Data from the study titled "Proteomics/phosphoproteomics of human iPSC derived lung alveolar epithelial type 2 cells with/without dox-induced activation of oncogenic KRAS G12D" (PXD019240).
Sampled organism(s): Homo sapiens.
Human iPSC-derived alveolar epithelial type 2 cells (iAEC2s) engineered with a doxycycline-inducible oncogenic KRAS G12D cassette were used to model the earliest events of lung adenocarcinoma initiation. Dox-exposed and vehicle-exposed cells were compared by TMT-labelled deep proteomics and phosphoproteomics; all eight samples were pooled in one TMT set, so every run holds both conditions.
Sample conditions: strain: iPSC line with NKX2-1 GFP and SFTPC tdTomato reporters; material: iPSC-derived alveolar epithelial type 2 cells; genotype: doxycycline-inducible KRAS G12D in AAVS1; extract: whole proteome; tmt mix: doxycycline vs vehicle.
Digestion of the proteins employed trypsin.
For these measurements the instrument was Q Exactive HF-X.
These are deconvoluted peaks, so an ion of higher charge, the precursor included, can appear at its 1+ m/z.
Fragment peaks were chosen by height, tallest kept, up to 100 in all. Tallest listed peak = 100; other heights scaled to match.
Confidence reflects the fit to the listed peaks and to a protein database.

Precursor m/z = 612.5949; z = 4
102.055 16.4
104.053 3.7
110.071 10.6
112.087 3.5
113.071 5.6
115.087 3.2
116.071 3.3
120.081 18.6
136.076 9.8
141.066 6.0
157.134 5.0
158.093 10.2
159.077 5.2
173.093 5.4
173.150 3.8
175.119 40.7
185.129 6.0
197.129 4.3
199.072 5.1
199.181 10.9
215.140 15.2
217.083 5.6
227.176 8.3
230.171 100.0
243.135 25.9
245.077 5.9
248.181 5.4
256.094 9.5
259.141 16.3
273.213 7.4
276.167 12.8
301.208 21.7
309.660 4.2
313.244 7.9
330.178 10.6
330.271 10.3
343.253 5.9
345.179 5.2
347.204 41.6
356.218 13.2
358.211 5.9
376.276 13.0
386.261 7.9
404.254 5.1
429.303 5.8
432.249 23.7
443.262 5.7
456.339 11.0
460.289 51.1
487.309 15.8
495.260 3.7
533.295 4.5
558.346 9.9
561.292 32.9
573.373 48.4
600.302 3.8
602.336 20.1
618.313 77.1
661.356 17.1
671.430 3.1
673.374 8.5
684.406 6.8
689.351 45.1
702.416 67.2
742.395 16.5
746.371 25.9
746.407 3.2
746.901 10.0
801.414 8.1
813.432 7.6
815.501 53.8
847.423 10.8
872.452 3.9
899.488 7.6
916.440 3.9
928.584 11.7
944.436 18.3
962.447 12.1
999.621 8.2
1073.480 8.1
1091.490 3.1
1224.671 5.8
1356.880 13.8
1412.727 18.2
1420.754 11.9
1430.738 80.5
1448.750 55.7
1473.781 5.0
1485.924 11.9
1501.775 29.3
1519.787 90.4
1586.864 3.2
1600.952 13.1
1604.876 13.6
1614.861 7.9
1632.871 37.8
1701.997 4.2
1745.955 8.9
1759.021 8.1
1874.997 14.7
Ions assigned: y1 +R 175.119 | y2 +T 276.167 | y3 +A 347.204 | y4 +L 460.289 | y5 +I 573.373 | y6 +E 702.416 | y7 +I 815.501 | y8 +L 928.584 | y9 +A 999.621 | y10 +K(tmt) 1356.880 | y11 +E 1485.924 | y12 +D 1600.952 | y13 +T 1701.997 | y14 +G 1759.021 | b1 +(tmt)-A 301.208 | b2 +M 432.249 | b3 +E 561.292 | b4 +G 618.313 | b5 +A 689.351 | b6 +G 746.371 | b7 +T 847.423 | b8 +D 962.447 | b9 +E 1091.490 | b10 +K(tmt) 1448.750 | b11 +A 1519.787 | b12 +L 1632.871 | b13 +I 1745.955 | b14 +E 1874.997 | y1-NH3 158.093 | y2-NH3 259.141 | y3-NH3 330.178 | y4-NH3 443.262 | y6-H2O 684.406 | b4-H2O 600.302 | b8-H2O 944.436 | b9-H2O 1073.480 | b10-H2O 1430.738 | b11-H2O 1501.775 | b12-H2O 1614.861 | a1 273.213 | a2 404.254 | a3 533.295 | a5 661.356 | a10 1420.754 | a12 1604.876 | internal GT-H2O 141.066 | internal AL-CO 157.134 | internal GT 159.077 | internal AT 173.093 | internal AL 185.129 | internal TD-H2O 199.072 | internal LI-CO 199.181 | internal IE-CO 215.140 | internal TD 217.083 | internal LI 227.176 | internal IE 243.135 | internal DE 245.077 | internal LIE 356.218 | internal K(tmt)A 429.303 | internal EK(tmt) 487.309 | internal EK(tmt)A 558.346 | internal DEK(tmt) 602.336 | internal EK(tmt)AL 671.430 | internal DEK(tmt)A 673.374 | E immonium 102.055 | M immonium 104.053 | R-NH3 immonium 112.087 | intact tag 230.171
Sequence: (tmt)-AMEGAGTDEK(tmt)ALIEILATR, 99%
Chemical formula: C100[13C]8H185N25[15N]2O34S
Theoretical neutral mass: 2446.3507 Da
Error: -0.1 ppm
Explained intensity: 85%
Cleavages seen: 18 of 18
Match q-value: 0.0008